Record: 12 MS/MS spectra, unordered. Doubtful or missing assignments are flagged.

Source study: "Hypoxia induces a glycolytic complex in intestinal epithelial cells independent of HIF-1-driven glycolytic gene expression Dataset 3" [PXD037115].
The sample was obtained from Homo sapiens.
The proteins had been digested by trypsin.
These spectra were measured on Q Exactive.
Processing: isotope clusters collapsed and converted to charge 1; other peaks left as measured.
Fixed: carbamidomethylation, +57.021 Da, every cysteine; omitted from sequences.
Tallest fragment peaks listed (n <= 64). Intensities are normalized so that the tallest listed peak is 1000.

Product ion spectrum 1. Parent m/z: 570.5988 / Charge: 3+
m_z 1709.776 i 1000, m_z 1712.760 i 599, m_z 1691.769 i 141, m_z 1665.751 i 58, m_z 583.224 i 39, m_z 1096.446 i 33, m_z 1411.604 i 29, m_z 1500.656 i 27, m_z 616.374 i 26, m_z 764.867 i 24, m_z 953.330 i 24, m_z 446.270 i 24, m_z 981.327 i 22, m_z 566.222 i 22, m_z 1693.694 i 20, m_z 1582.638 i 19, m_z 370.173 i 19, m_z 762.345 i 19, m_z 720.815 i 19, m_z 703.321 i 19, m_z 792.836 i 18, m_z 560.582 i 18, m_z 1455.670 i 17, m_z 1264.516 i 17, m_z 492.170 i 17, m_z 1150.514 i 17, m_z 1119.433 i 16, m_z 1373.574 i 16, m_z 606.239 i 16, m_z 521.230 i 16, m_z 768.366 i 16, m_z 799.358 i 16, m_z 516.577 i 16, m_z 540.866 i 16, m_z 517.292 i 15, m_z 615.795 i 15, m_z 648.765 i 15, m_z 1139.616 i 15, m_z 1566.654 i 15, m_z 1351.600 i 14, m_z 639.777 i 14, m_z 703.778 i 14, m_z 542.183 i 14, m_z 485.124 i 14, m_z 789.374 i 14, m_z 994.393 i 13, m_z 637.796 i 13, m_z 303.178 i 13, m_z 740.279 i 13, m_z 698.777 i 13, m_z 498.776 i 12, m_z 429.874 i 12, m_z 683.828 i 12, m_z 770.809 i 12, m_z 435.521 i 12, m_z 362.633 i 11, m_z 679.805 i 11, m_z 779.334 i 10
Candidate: YSQTGNYELAVALSR plus a potassium ion in place of a proton (+37.956 Da), site not determined
Certainty: very low, 30%
Other possibilities: none
Fragment annotation: {"446.270": "y4", "615.795": "y11 2+", "616.374": "y6", "953.330": "a8", "981.327": "b8", "1264.516": "b11", "1709.776": "p"}

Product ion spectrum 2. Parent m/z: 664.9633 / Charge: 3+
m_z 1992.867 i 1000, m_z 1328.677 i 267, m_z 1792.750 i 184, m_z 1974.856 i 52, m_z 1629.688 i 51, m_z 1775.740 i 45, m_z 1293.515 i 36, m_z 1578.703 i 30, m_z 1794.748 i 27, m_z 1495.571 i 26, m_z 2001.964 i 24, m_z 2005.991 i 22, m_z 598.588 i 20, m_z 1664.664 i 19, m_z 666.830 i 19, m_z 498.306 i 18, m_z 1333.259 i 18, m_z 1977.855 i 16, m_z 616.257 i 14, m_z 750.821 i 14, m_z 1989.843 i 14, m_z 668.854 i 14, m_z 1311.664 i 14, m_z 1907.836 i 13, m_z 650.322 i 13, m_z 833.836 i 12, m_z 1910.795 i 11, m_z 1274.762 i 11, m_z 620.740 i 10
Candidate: SIYEYYHALDSDHLTK with a potassium ion in place of a proton (+37.956 Da) (unlocalised)
Certainty: low, 40%
Other possibilities: none
Fragment annotation: {"498.306": "y4", "750.821": "y12 2+", "1293.515": "b10", "1495.571": "b12", "1629.688": "y13", "1792.750": "y14", "1992.867": "p"}

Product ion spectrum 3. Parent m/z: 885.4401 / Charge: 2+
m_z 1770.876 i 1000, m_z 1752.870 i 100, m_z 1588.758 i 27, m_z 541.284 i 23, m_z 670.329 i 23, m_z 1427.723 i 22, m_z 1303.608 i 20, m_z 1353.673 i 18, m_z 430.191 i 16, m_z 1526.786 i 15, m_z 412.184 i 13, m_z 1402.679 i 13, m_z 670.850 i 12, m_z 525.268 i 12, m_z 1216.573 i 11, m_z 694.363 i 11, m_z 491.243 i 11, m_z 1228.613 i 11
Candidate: ENVSLSQQLTETQHR
Certainty: high, 90%
Other possibilities: none
Calculated mass: 1768.8704 Da | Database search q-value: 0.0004 | Protein match: Golgin subfamily A member 3 (GOLGA3, Q08378) | Location: 616-630 | Taxon: Homo sapiens | Peptide ends: one end was not made by the enzyme | Order not fixed by the main ion series: E1-N2, L5-T10, T12-R15
Fragment annotation: {"412.184": "b4-H2O", "430.191": "b4", "525.268": "b5-H2O", "541.284": "y4", "670.329": "y5", "670.850": "y11 2+", "1427.723": "y12", "1526.786": "y13"}

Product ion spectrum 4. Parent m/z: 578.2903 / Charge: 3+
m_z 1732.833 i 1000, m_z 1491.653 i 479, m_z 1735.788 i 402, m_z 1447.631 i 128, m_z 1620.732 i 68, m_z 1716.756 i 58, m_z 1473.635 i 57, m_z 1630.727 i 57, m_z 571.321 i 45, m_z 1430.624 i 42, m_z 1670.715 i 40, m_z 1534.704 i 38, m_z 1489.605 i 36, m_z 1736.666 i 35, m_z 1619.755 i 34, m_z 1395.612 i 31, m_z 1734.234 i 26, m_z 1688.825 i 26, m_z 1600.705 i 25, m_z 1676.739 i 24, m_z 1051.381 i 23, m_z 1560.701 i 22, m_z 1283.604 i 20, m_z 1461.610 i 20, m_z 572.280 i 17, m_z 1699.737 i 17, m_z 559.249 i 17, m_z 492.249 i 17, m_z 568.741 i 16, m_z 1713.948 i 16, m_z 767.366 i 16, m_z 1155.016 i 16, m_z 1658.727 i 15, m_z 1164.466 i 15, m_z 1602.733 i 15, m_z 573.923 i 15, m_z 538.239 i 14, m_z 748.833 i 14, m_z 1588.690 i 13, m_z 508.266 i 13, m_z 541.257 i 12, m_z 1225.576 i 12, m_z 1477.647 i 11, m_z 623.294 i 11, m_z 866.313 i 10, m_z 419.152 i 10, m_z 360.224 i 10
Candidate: unassigned

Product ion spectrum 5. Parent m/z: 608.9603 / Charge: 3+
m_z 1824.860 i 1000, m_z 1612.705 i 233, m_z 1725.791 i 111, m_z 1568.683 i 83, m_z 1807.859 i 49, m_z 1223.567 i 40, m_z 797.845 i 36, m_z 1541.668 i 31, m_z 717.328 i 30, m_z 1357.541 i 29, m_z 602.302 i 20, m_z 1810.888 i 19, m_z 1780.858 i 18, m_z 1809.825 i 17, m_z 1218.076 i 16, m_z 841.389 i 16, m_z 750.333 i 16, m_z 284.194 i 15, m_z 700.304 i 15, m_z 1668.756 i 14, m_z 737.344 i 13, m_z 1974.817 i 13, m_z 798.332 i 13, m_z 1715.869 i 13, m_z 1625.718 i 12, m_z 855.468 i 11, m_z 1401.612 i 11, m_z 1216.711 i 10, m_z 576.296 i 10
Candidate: VIAALLQTMEDQGNQR, carrying a potassium ion in place of a proton (+37.956 Da) at an undetermined site
Certainty: low, 40%
Other possibilities: none
Fragment annotation: {"284.194": "b3", "602.302": "y5", "700.304": "y6-NH3", "717.328": "y6", "797.845": "y14-H2O 2+", "798.332": "y14-NH3 2+", "1223.567": "b11", "1357.541": "y11", "1541.668": "y13", "1612.705": "y14", "1725.791": "y15", "1824.860": "p"}

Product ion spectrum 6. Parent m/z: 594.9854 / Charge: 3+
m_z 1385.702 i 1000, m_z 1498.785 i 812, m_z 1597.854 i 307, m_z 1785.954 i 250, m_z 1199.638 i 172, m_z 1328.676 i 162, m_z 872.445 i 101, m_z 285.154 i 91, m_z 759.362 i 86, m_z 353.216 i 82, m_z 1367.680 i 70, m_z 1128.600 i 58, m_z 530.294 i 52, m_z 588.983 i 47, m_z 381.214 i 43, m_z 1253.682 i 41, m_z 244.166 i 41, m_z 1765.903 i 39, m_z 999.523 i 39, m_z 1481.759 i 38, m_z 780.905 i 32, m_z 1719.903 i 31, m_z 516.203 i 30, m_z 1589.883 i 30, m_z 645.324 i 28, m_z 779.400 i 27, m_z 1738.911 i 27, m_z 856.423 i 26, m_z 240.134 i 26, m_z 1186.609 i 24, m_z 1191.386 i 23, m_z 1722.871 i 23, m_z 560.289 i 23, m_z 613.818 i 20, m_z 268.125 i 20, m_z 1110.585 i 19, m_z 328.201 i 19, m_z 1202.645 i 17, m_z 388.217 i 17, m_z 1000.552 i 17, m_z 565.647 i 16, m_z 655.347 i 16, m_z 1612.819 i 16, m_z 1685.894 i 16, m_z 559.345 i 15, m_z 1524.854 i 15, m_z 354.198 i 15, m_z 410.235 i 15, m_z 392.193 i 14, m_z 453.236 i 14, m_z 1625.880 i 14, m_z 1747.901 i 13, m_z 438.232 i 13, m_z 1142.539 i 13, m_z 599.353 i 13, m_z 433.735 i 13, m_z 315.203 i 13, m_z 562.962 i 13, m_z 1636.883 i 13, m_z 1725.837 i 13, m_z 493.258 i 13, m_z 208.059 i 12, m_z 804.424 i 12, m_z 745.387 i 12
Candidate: ANVLGEAQKLNDSQAPK
Certainty: very high, 99%
Other possibilities: none
Calculated mass: 1781.9272 Da | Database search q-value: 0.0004 | Protein match: Immunoglobulin G-binding protein A (spa, P38507) | Location: 76-92 | Taxon: Staphylococcus aureus | Peptide ends: one end was not made by the enzyme | Order not fixed by the main ion series: A1-N2, S13-Q14, P16-K17
Fragment annotation: {"244.166": "y2", "285.154": "b3", "315.203": "y3", "328.201": "AQK internal", "381.214": "b4-NH3", "438.232": "b5-NH3", "530.294": "y5", "588.983": "p-H2O 3+", "645.324": "y6", "655.347": "b7", "759.362": "y7", "872.445": "y8", "1000.552": "y9", "1110.585": "y10-H2O", "1128.600": "y10", "1199.638": "y11", "1328.676": "y12", "1367.680": "y13-H2O", "1385.702": "y13", "1481.759": "y14-NH3", "1498.785": "y14", "1597.854": "y15"}

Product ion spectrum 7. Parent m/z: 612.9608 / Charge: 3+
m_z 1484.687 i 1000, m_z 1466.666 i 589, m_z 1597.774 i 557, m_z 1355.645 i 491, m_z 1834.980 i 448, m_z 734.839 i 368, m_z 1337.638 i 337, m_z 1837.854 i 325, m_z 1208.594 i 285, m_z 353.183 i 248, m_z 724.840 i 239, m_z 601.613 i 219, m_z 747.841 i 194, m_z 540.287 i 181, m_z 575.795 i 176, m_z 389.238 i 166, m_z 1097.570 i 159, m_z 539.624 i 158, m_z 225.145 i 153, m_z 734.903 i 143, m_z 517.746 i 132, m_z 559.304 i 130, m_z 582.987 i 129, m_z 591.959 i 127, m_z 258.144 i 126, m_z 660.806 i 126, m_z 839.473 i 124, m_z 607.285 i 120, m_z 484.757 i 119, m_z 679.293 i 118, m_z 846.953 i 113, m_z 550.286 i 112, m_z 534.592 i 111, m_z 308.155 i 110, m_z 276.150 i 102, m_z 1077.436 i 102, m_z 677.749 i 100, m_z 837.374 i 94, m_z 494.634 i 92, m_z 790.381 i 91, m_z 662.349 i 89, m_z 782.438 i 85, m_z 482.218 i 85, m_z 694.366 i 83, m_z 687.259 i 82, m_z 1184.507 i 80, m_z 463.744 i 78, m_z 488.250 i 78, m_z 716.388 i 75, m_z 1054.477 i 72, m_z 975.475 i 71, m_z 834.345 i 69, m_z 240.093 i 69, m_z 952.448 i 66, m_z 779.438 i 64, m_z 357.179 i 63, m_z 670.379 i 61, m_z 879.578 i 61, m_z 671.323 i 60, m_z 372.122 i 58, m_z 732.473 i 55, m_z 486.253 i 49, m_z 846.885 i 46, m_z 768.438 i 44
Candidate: none found

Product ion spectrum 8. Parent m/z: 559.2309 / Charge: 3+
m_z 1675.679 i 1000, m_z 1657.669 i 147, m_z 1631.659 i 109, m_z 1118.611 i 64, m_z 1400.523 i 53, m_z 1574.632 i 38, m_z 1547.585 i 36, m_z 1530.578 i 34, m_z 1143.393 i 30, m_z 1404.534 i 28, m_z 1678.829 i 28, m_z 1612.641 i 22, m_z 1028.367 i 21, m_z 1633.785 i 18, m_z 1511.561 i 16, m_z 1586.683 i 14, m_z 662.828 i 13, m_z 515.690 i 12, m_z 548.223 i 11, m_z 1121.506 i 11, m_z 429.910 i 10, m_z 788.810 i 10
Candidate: TGLYNYYDDEKEK, carrying a calcium ion in place of two protons (+37.947 Da) at an undetermined site
Certainty: low, 40%
Other possibilities: none
Fragment annotation: {"1028.367": "b8", "1143.393": "b9", "1400.523": "b11", "1404.534": "y10", "1511.561": "b12-H2O", "1574.632": "y12", "1675.679": "p"}

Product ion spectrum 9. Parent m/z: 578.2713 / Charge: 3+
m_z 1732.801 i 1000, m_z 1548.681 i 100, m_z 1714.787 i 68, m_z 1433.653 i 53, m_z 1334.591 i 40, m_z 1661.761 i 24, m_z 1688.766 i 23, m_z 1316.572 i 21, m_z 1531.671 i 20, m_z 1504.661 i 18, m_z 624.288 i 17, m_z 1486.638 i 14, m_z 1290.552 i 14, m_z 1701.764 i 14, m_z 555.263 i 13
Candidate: no reliable match

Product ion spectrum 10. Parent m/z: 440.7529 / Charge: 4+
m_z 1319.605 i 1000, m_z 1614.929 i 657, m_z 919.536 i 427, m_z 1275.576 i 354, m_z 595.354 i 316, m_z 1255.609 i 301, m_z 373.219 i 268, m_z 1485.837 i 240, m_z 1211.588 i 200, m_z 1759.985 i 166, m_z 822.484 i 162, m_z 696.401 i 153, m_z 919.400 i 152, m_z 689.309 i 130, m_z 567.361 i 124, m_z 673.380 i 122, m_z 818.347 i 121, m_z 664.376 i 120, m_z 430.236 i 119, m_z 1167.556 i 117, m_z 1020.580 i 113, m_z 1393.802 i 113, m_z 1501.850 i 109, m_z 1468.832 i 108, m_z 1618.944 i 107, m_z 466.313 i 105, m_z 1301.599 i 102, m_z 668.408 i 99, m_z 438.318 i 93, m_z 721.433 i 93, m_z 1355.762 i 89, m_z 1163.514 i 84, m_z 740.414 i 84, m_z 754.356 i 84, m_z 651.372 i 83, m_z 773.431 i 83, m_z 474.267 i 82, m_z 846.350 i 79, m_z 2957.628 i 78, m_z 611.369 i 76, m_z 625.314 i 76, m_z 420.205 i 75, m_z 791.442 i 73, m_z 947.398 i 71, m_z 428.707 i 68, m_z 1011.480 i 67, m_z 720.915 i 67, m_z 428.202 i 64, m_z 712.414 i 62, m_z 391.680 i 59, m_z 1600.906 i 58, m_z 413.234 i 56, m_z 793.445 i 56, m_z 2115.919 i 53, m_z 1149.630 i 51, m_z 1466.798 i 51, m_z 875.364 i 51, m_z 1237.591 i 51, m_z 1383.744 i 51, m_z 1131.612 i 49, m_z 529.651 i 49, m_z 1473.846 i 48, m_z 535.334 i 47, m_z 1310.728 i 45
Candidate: AAAAAAGEARRVLVYGGR with an M+1 precursor
Certainty: very low, 25%
Other possibilities: none
Fragment annotation: {"664.376": "y6", "773.431": "y15 2+", "919.536": "y8"}

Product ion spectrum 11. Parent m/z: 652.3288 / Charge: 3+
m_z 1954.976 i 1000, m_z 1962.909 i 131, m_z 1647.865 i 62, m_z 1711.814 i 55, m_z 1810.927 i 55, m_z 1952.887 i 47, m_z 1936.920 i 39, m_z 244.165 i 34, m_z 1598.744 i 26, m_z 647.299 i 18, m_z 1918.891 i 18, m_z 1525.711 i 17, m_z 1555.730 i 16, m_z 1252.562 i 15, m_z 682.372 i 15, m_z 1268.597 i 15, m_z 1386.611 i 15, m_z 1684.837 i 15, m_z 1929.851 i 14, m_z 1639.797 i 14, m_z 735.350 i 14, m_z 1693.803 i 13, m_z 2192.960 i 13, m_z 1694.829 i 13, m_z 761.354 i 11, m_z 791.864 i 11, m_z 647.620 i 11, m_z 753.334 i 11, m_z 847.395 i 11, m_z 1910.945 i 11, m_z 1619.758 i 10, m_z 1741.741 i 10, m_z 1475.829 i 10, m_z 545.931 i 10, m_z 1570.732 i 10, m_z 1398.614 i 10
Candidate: no confident match

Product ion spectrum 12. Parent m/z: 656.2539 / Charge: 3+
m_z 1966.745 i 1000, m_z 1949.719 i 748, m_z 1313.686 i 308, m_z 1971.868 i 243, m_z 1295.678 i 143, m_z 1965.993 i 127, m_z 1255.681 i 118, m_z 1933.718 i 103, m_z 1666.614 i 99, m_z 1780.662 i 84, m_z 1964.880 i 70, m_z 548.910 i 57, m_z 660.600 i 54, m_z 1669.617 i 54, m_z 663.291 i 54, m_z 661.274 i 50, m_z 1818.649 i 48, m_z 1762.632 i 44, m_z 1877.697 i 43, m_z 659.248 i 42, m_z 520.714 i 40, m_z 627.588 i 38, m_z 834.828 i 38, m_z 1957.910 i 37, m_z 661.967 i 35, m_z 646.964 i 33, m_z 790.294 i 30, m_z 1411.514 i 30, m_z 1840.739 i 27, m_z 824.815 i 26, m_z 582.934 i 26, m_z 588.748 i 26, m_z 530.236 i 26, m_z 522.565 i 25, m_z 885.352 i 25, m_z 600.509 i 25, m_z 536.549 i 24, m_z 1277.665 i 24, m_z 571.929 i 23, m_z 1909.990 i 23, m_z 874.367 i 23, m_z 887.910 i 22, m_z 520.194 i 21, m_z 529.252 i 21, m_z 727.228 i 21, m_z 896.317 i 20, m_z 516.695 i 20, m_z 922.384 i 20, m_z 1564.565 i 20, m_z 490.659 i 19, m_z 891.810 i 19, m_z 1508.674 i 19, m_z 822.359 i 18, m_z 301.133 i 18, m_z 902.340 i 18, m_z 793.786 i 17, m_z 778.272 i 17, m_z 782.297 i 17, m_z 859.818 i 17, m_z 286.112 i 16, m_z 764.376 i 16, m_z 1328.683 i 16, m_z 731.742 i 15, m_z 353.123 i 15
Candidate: WNSPAEEGSSDCEVFSK and a calcium ion in place of two protons (+37.947 Da), position not fixed by the fragments
Certainty: very low, 25%
Other possibilities: none
Fragment annotation: {"301.133": "b2", "520.714": "y9-H2O 2+", "790.294": "y14 2+", "824.815": "y15-H2O 2+", "1411.514": "y12", "1666.614": "y15", "1762.632": "y16-H2O", "1780.662": "y16", "1966.745": "p"}